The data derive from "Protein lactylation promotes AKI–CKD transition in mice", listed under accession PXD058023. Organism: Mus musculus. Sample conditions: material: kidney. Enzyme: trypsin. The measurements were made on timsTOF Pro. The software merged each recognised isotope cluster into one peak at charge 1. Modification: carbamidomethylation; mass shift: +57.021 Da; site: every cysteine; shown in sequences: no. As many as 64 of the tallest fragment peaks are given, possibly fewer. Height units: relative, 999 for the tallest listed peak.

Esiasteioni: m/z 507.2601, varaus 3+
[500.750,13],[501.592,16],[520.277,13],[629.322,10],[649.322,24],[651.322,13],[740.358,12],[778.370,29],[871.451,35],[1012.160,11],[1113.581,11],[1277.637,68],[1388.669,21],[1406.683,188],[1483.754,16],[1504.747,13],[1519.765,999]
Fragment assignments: {"b7^2": 500.750, "y4": 520.277, "internal EREK[hydroxyisobutyryl]": 629.322, "y5": 649.322, "y6": 778.370, "b6": 871.451, "b8": 1113.581, "y9": 1277.637, "y10-18": 1388.669, "y10": 1406.683, "precursor": 1519.765}
Leading candidate: IEREK[hydroxyisobutyryl]EELMEK
Estimated probability: 85%
Chemical formula: C64H110N16O24S; Share of listed intensity explained: 95%; Backbone bonds with an ion: 6 of 10; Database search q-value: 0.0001; Protein match: Moesin (Msn, P26041); Position in protein: 340-350; Protein's organism: Mus musculus; Neutral mass: 1518.758 Da; Stretches of unproven order: R3-K5, M9-K11